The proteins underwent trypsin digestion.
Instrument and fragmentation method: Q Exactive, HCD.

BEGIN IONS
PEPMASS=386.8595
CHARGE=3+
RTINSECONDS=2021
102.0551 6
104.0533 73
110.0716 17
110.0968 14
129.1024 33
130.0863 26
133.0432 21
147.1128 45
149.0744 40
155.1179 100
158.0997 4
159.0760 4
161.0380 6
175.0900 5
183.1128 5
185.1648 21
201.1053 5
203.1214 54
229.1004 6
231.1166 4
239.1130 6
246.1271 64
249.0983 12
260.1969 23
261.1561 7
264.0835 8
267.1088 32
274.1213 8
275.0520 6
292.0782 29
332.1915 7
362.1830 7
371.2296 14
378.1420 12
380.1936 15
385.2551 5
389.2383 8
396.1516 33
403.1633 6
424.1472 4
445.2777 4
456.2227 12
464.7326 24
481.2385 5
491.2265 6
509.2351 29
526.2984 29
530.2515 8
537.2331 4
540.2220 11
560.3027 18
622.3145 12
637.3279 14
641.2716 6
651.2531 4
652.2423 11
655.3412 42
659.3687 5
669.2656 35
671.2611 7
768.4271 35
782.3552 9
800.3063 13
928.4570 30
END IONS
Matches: {"VMC(cam)IEHEIK": 0.99}
Calculated monoisotopic mass: 1157.5573 Da; Precursor error: -0.5 ppm; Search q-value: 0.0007; Protein match: Signal transducer and activator of transcription 1-alpha/beta (STAT1, P42224); Position in protein: 153-161; Protein's organism: Homo sapiens; Measured neutral mass: 1157.557 Da
Annotated peaks: immonium M (104.05), a2+ (203.12), y1+ (147.11), y5+ (655.34), y6+ (768.43), int(EHE) (396.15), y1-H2O+ (129.10), y7+ (928.46), y4+ (526.30), int(IEHE) (509.24), y1-NH3+ (130.09), y7++ (464.73), y2+ (260.20), immonium C(cam) (133.04), immonium H (110.07), int(IEH) (380.19), y3-H2O+ (371.23), y5-H2O+ (637.33), y7-NH3++ (456.22), int(EHE-H2O) (378.14), int(C(cam)IEH) (540.22), y8++ (530.25), y3+ (389.24), int(IEH-H2O) (362.18), immonium E (102.06), int(C(cam)IE) (403.16), b2+ (231.12)